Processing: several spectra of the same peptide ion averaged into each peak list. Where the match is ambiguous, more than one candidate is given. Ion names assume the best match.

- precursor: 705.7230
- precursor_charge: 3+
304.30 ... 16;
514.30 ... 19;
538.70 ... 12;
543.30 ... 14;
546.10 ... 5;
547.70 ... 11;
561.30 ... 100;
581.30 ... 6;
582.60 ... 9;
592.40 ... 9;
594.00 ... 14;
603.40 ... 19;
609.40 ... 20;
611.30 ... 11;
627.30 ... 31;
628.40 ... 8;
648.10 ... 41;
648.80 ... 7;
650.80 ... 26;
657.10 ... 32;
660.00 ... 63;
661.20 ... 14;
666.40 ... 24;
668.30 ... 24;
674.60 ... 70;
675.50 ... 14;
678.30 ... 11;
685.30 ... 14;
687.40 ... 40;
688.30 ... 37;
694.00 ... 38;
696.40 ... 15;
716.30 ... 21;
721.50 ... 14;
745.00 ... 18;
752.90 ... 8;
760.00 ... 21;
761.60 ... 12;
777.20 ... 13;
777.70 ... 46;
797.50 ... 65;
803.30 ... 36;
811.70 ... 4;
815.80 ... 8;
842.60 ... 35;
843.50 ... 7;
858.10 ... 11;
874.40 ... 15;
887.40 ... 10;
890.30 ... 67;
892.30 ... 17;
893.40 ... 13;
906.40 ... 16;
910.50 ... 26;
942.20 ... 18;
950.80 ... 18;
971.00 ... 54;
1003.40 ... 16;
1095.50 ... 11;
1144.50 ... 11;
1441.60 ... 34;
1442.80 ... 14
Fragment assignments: y2 304.30 | y4 561.30 | y6 803.30 | y7 890.30 | y8 1003.40 | y10(2+) 603.40 | y11(2+) 660.00 | y12(2+) 716.30 | y13(2+) 745.00 | y15(2+) 858.10 | y17(2+) 950.80 | b5 514.30 | b6 627.30 | b8 797.50 | b9 910.50 | b13(2+) 657.10 | b14 1441.60 | b14(2+) 721.50 | b15(2+) 777.70 | b16(2+) 842.60 | b17(2+) 906.40 | b18(2+) 971.00 | y11-H2O(2+) 650.80 | y17-H2O(2+) 942.20 | b6-H2O 609.40 | b7-H2O 666.40 | b13-H2O(2+) 648.10 | b6 iso1 628.40
Candidate peptides:
1. LTGELLGLLTTLSELEQER, 0.99
Modifications: none | Molecular formula: C92H159N23O33 | Calculated mass: 2114.1471 Da | Bonds covered: 15 of 18

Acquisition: Sample organism: Schizosaccharomyces pombe. The fragmentation method was CID. MS2 resolution: low (0.5 m/z tolerance).